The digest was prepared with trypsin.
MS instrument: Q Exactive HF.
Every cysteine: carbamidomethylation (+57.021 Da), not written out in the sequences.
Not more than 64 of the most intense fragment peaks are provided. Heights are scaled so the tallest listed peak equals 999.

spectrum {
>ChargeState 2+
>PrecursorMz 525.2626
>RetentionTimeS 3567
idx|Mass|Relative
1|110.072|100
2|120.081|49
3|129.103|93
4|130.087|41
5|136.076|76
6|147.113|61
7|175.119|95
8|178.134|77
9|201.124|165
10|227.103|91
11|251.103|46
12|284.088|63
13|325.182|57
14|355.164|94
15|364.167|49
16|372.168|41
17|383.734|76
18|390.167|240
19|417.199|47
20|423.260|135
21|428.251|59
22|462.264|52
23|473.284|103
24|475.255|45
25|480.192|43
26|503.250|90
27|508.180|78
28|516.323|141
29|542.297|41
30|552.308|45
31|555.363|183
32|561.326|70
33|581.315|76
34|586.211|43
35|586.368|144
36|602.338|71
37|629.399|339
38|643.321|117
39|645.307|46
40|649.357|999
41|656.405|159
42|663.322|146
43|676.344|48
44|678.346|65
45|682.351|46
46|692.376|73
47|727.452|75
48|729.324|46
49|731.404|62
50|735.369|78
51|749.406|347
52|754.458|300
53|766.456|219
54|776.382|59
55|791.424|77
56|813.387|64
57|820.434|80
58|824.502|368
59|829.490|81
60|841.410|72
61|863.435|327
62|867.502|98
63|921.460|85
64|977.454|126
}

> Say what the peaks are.
147.113 [y1 +K]; 423.260 [y3 +YL]; 552.308 [y4 +E]; 649.357 [y5 +P]; 325.182 [y5^2]; 129.103 [y1-H2O]; 130.087 [y1-NH3]; 731.404 [y6-NH3]; 284.088 [b3-H2O]; 390.167 [internal PEY]; 503.250 [internal PEYL]; 136.076 [imm(Y)]

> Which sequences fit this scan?
EGDVPEYLK - very strong

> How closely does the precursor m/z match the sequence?
That is an error of +2.8 ppm, since the calculated m/z is 525.2611.

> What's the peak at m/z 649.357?
m/z 649.357 corresponds to y5, i.e. the last 5 residues (PEYLK), charge 1+.